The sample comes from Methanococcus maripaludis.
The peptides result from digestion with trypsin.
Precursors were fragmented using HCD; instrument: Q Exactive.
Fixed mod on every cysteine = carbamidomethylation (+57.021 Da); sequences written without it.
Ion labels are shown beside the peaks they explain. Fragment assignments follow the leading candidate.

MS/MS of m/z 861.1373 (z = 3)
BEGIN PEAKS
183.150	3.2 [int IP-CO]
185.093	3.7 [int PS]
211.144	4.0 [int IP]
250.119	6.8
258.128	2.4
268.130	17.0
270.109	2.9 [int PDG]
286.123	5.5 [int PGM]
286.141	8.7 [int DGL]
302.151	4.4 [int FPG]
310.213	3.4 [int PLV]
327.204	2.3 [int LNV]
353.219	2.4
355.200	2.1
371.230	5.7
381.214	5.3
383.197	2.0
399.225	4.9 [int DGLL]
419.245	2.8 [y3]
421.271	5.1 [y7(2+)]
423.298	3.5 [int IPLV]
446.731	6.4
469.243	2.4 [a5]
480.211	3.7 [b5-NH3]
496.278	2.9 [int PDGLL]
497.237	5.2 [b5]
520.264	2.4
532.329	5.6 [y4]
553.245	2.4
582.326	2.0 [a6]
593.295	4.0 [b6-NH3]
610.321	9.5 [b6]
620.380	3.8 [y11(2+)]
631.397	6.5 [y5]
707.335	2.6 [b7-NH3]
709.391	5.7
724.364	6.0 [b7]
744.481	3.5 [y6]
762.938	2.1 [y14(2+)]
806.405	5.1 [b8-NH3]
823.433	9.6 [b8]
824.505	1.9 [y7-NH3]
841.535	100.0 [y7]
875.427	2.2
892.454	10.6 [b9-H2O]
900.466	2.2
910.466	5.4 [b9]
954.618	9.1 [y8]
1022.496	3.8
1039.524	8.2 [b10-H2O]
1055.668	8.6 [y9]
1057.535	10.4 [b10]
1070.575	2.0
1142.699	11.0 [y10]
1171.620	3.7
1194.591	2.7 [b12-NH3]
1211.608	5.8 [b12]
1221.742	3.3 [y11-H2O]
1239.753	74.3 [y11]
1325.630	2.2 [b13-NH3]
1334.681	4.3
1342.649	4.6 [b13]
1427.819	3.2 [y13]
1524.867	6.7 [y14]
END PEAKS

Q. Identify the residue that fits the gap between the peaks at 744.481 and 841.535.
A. The gap equals 97.054 and corresponds to proline (P), which has a residue mass of 97.053.

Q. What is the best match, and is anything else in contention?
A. NPDGLLNVSFPGMPSTIPLVILMR [0.99]

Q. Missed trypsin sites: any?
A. No site was missed.